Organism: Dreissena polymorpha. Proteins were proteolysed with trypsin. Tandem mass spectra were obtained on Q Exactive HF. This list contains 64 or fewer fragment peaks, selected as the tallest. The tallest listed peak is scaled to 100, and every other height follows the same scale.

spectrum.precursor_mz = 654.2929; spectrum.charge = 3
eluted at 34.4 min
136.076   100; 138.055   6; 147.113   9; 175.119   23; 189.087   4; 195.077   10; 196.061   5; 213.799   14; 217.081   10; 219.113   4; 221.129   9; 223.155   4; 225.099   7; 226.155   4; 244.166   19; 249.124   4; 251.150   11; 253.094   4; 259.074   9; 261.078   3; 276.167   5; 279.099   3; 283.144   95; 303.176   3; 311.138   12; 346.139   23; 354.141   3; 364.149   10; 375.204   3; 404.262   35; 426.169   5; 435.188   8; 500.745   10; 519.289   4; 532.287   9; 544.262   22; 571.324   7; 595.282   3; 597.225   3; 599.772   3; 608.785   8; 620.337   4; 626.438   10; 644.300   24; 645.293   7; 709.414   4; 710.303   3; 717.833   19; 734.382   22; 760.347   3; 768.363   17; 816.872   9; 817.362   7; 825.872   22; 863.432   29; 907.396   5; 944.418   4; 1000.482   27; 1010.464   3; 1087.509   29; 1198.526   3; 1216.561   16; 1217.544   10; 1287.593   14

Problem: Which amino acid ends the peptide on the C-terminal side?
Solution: Residue: arginine (R).

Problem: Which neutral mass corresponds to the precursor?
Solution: (m/z − 1.00728) × 3 = 1959.857 Da.

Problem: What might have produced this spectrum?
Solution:
* FYDTFAESHENTDKTR - high, 99%

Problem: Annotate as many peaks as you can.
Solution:
175.12 → y1
276.17 → y2
404.26 → y3
519.29 → y4
620.34 → y5
734.38 → y6
863.43 → y7
1000.48 → y8
500.75 → y8²⁺
1087.51 → y9
544.26 → y9²⁺
1216.56 → y10
608.79 → y10²⁺
1287.59 → y11
644.30 → y11²⁺
717.83 → y12²⁺
768.36 → y13²⁺
825.87 → y14²⁺
907.40 → y15²⁺
311.14 → b2
426.17 → b3
599.77 → y10-H2O²⁺
816.87 → y14-H2O²⁺
817.36 → y14-NH3²⁺
283.14 → a2
189.09 → internal DT-CO
217.08 → internal DT
219.11 → internal FA
221.13 → internal TF-CO
225.10 → internal SH
249.12 → internal TF
279.10 → internal YD
346.14 → internal DTF-H2O
354.14 → internal ESH
364.15 → internal DTF
435.19 → internal DTFA
136.08 → Y immonium